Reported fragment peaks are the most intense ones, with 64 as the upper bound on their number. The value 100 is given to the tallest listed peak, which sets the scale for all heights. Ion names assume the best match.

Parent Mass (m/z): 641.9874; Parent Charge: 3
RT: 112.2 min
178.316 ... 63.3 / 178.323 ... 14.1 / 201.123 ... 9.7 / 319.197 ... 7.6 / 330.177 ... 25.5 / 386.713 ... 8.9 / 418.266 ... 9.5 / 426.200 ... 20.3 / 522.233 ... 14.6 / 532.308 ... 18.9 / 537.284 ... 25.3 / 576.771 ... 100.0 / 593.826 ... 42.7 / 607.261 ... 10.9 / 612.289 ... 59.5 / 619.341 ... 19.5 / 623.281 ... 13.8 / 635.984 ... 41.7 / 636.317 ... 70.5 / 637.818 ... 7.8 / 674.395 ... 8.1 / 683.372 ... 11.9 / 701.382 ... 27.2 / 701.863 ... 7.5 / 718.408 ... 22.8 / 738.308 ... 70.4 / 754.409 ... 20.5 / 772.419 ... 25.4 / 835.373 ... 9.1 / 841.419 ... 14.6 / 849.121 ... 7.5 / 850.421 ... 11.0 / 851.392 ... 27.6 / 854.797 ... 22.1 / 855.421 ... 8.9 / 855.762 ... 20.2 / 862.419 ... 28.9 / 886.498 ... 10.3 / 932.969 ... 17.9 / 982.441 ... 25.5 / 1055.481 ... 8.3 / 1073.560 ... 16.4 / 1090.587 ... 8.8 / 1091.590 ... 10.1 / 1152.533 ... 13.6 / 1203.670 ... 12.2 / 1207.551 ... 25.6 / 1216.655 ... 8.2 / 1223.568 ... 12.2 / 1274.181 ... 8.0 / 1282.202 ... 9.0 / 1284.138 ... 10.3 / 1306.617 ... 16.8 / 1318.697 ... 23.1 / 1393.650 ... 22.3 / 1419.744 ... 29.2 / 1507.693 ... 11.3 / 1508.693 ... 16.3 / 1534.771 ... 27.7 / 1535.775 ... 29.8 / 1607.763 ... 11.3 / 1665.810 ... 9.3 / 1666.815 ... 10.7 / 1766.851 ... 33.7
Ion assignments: {"y_4": 522.233, "y_5": 623.281, "y_6": 738.308, "y_7": 851.392, "y_7²⁺": 426.200, "y_9": 1055.481, "y_10": 1152.533, "y_10²⁺": 576.771, "y_11": 1223.568, "y_11²⁺": 612.289, "y_16²⁺": 862.419, "z_5": 607.261, "z_7": 835.373, "z_8": 982.441, "z_11": 1207.551, "z_12": 1306.617, "z_13": 1393.650, "z_14": 1507.693, "b_2": 201.123, "b_7": 701.382, "b_8": 772.419, "b_11": 1073.560, "c_3": 319.197, "c_4": 418.266, "c_5": 532.308, "c_6": 619.341, "c_7": 718.408, "c_9": 886.498, "c_11": 1090.587, "c_12": 1203.670, "c_13": 1318.697, "c_14": 1419.744, "c_15": 1534.771, "c_16": 1665.810, "c_17": 1766.851, "z_14+H": 1508.693, "z_15+H": 1607.763, "b_7-H2O": 683.372, "b_8-H2O": 754.409, "precursor-H2O³⁺": 635.984, "precursor-NH3³⁺": 636.317, "c_11 M+1": 1091.590, "c_15 M+1": 1535.775, "c_16 M+1": 1666.815}
Possible sequences:
* SITVNSVAPGFIDTDMTR, near certain
Modified residues: none
Calculated monoisotopic mass: 1922.9408 Da
Neutral mass: 1922.940 Da
Order not fixed by the main ion series: S1-I2

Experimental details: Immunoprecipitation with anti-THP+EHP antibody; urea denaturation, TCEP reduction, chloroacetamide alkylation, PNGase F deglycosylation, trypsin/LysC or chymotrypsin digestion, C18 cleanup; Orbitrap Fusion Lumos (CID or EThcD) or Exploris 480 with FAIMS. Recorded for this sample: organism: Homo sapiens; method: Orbitrap Fusion Lumos, trypsin digest, EThcD. The digesting enzyme was trypsin. Fragmentation | EThcD.